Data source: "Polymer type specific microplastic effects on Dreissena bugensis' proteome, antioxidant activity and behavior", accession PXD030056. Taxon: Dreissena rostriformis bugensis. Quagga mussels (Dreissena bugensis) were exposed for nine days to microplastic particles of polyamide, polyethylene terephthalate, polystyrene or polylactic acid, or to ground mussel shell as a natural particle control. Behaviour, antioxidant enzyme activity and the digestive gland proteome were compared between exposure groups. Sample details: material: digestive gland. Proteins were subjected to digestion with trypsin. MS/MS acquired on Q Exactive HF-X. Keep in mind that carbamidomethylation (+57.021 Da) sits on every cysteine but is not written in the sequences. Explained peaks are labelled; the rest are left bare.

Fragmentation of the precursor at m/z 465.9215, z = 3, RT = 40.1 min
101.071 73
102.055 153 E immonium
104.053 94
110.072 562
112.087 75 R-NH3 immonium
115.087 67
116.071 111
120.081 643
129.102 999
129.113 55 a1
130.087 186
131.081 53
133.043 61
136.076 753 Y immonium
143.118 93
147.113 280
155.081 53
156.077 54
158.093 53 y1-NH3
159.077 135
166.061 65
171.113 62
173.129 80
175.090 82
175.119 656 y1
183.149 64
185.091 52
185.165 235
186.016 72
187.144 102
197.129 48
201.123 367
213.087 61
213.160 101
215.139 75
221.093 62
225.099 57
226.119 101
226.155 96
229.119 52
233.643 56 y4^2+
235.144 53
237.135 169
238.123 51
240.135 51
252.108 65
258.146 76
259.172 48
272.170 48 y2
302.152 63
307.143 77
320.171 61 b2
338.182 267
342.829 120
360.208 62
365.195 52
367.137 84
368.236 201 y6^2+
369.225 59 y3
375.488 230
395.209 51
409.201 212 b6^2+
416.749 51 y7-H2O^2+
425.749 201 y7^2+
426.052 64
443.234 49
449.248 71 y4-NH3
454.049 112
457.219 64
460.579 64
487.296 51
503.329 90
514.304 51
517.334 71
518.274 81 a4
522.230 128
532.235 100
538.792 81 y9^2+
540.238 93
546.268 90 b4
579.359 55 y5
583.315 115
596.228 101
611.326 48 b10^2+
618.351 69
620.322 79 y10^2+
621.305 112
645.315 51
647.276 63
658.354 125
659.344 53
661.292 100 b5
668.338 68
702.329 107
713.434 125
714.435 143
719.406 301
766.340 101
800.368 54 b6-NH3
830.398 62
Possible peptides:
1. RYPEDRLPPPR	0.99
PTMs: none | Monoisotopic mass: 1394.7419 Da | Error: +0.6 ppm | Cleavages seen: 9 of 10 | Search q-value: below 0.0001 | Protein match: RRM domain-containing protein (DPMN_101506, A0A9D4LIW2) | Order taken from the database: P3-E4